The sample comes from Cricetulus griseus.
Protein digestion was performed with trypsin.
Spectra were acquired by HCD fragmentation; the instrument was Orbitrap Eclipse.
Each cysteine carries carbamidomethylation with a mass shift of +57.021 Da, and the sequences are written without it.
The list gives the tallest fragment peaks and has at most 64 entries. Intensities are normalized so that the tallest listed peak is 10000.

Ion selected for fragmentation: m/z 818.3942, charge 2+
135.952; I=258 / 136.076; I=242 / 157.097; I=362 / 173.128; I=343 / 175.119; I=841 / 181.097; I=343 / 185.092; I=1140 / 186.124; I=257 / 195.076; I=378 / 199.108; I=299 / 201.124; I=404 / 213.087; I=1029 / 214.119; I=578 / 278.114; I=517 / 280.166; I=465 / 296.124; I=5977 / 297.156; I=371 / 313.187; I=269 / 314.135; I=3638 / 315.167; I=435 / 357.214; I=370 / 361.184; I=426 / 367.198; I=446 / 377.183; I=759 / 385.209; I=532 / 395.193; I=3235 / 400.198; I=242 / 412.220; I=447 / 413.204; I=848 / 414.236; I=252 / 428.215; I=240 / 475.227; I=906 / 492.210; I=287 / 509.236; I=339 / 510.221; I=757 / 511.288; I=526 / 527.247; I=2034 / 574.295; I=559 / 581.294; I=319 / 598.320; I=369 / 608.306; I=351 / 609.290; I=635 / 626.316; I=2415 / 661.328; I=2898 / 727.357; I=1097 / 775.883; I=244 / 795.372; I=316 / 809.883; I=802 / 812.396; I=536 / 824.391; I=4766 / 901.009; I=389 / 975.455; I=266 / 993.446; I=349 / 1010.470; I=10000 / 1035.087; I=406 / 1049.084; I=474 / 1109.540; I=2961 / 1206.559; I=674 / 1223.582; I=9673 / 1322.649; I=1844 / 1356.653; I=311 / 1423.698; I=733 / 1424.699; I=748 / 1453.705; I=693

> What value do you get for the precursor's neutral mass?
1634.774 Da, the result of (m/z minus 1.00728) times 2.

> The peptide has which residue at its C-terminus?
R (arginine).

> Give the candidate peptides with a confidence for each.
- DPTVNVWYSVNGER (very high, 99%)

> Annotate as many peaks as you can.
y1 (175.119) | y3 (361.184) | y4 (475.227) | y5 (574.295) | y6 (661.328) | y7 (824.391) | y8 (1010.470) | y9 (1109.540) | y10 (1223.582) | y11 (1322.649) | y12 (1423.698) | b2 (213.087) | b3 (314.135) | b4 (413.204) | b5 (527.247) | b6 (626.316) | b7 (812.396) | b8 (975.455) | y8-NH3 (993.446) | y10-NH3 (1206.559) | b2-H2O (195.076) | b3-H2O (296.124) | b4-H2O (395.193) | b5-H2O (509.236) | b5-NH3 (510.221) | b6-H2O (608.306) | b6-NH3 (609.290) | b7-NH3 (795.372) | a2 (185.092) | a4 (385.209) | a6 (598.320) | p-NH3++ (809.883) | int. TV-CO (173.128) | int. PT-H2O (181.097) | int. VN-CO (186.124) | int. PT (199.108) | int. TV (201.124) | int. VN (214.119) | int. TVN-H2O (297.156) | int. VNV (313.187) | int. TVN (315.167) | int. NVW (400.198) | int. PTVN (412.220) | int. TVNV (414.236) | int. PTVNV (511.288) | Imm-Y (136.076) | y12 isotope (1424.699)

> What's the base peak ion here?
m/z 1010.470 is y8: the last 8 residues (WYSVNGER), charge 1+.